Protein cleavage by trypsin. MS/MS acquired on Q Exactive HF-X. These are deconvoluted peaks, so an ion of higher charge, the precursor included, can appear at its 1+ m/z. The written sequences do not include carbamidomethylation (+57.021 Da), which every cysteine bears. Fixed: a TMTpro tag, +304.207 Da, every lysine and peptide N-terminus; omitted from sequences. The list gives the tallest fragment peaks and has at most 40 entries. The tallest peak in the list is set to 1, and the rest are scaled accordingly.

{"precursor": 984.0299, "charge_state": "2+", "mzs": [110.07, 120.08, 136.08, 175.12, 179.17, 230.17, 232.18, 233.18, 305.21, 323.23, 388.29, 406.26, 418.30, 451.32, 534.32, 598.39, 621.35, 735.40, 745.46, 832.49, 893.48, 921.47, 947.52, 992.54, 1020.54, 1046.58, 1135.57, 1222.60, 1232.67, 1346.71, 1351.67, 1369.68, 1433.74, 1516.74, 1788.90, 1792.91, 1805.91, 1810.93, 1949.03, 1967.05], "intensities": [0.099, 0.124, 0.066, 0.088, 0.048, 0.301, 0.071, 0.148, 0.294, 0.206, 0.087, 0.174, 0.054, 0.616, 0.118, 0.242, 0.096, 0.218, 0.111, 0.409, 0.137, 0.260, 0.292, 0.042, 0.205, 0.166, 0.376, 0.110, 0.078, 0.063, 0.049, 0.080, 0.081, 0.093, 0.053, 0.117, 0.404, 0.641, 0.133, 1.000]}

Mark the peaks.
ion	m/z
y1	451.32
y2	598.39
y3	745.46
y4	832.49
y5	947.52
y6	1046.58
y7	1232.67
y8	1346.71
y9	1433.74
b1	406.26
b2	534.32
b3	621.35
b4	735.40
b5	921.47
b6	1020.54
b7	1135.57
b8	1222.60
b9	1369.68
b10	1516.74
b9-H2O	1351.67
a5	893.48
a6	992.54
precursor	1967.05
imm. F	120.08
intact tag	305.21

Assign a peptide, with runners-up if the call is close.
TQSNWVDSFFK
Confidence in the match: firm